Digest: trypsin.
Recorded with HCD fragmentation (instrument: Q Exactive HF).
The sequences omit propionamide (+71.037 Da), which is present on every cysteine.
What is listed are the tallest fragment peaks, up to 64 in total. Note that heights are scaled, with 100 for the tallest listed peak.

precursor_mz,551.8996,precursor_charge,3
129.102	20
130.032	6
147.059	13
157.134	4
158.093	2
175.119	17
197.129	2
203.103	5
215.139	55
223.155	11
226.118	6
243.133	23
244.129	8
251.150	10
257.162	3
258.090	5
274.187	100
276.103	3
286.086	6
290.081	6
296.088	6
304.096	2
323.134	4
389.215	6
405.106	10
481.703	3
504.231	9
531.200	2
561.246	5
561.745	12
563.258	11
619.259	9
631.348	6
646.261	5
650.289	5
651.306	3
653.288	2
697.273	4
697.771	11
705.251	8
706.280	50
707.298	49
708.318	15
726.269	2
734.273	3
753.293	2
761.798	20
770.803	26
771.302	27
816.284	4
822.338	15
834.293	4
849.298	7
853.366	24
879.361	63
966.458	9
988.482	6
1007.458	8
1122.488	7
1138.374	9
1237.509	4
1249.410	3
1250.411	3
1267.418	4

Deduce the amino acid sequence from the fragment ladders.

The 3+ precursor ion, m/z 551.8996, has neutral mass 1652.677 Da.

For the y series, read from the C-terminus and start from water plus a proton (19.018):
y1 175.119: +156.101 = R
y2 274.187: +99.068 = V
y3 389.215: +115.028 = D
y4 563.258: +174.043 = C(+71.04)
y5 650.289: +87.031 = S
y7 822.338: +172.049 = perhaps D + G (order unknown)
y8 879.361: +57.023 = G
y9 1007.458: +128.097 = K
y10 1122.488: +115.030 = D
y11 1237.509: +115.021 = D
Spacing between the final y ion and MH+: 416.18 = residues not identified by this step

These steps get as far as [416.18]DDKG[172.049]SCDVR, leaving the gaps open.

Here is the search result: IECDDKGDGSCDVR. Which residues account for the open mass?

IEC[+71.0371] weighs 416.173, for the gap of 416.18.
DG weighs 172.048, for the gap of 172.049.
The whole peptide comes to 1652.677 Da, against 1652.677 measured.

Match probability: 0.99
Peaks accounted for:
  274.187 y2
  879.361 y8
  215.139 a2
  706.280 y12 2+
  771.302 y13 2+ iso1
  770.803 y13 2+
  243.133 b2
  761.798 y13-H2O 2+
  175.119 y1
  822.338 y7
  561.745 y10 2+
  697.771 y12-NH3 2+
  563.258 y4
  405.106 internal CDD
  504.231 y9 2+
  619.259 y11 2+
  1007.458 y9
  244.129 internal DK
  1122.488 y10
  389.215 y3
  290.081 internal CD
  286.086 internal EC-H2O
  650.289 y5
  697.273 y12-H2O 2+
  1237.509 y11
  276.103 internal EC-CO
  257.162 y2-NH3
  304.096 internal EC
  158.093 y1-NH3